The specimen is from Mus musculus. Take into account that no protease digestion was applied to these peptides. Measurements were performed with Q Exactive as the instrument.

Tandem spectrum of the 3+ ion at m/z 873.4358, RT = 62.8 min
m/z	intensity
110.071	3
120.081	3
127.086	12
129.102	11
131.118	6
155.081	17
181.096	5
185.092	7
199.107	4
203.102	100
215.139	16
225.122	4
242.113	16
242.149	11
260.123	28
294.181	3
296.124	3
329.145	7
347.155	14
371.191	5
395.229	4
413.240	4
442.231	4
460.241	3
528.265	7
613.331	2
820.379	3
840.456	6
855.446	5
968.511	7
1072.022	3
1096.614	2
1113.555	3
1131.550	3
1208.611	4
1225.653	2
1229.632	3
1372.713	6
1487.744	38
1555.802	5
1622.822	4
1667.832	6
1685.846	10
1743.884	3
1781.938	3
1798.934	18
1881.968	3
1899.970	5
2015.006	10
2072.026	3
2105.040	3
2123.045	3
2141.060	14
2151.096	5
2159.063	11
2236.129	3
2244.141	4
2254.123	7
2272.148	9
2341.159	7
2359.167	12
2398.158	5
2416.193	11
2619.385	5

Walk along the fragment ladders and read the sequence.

A precursor at m/z 873.4358 with charge 3+ means a neutral mass of 2617.286 Da.

y-ion ladder, read starting at the C-terminus, from H2O plus a proton (19.018):
y2 203.102: +184.084 = a gap consistent with P + S
y3 260.123: +57.021 = G
y4 347.155: +87.032 = S
y5 460.241: +113.086 = L/I
y 820.379: +360.138 = a gap, not read here
y 1131.550: +311.171 = a gap, not read here
Interval from the last y ion to the full peptide (MH+): 1486.74 = a gap, not read here

b ions: N-terminus first, starting mass one proton (1.007):
b2 242.149: +241.142 = a gap consistent with L/I + Q
b3 371.191: +129.042 = E
b4 442.231: +71.040 = A
b 840.456: +398.225 = a gap, not read here
b 968.511: +128.055 = Q
b 1096.614: +128.103 = K
b 1225.653: +129.039 = E
b 1372.713: +147.060 = F
b 1487.744: +115.031 = D
b 1685.846: +198.102 = a gap consistent with P + T
b 1798.934: +113.088 = L/I
b 1899.970: +101.036 = T
b 2015.006: +115.036 = D
b 2072.026: +57.020 = G
b 2159.063: +87.037 = S
b 2272.148: +113.085 = L/I
b 2359.167: +87.019 = S
b 2416.193: +57.026 = G
Subtract the last b ion from the whole peptide (MH+, less water): 184.09 = a gap consistent with P + S

What the steps support is [241.142 Da]EA[398.225 Da]QKEFD[198.102 Da]LTDGSLSG[184.084 Da]; they leave the rest open. L is written for L/I.

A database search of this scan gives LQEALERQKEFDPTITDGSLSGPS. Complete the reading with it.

241.142: LQ, 241.143 by calculation
398.225: LER, 398.228 by calculation
198.102: PT, 198.100 by calculation
184.084: PS, 184.085 by calculation
The whole peptide comes to 2617.287 Da, against 2617.286 measured.

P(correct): 99%
Identified fragments: imm. F = 120.081 | int(GP-CO) = 127.086 | int(GP) = 155.081 | int(PT-H2O) = 181.096 | y2-H2O = 185.092 | int(PT) = 199.107 | y2 = 203.102 | int(TI) = 215.139 | b2-NH3 = 225.122 | y3-H2O = 242.113 | b2 = 242.149 | y3 = 260.123 | y4-H2O = 329.145 | y4 = 347.155 | b3 = 371.191 | int(PTIT) = 413.240 | b4 = 442.231 | y5 = 460.241 | int(PTITD) = 528.265 | b10^2 = 613.331 | y9 = 820.379 | b7 = 840.456 | b8 = 968.511 | b9 = 1096.614 | y12-H2O = 1113.555 | y12 = 1131.550 | b22^2 = 1208.611 | b10 = 1225.653 | b11 = 1372.713 | b12 = 1487.744 | b14-H2O = 1667.832 | b14 = 1685.846 | b15 = 1798.934 | b16-H2O = 1881.968 | b16 = 1899.970 | b17 = 2015.006 | b18 = 2072.026 | b19-H2O = 2141.060 | b19 = 2159.063 | a20 = 2244.141 | b20-H2O = 2254.123 | b20 = 2272.148 | b21-H2O = 2341.159 | b21 = 2359.167 | b22-H2O = 2398.158 | b22 = 2416.193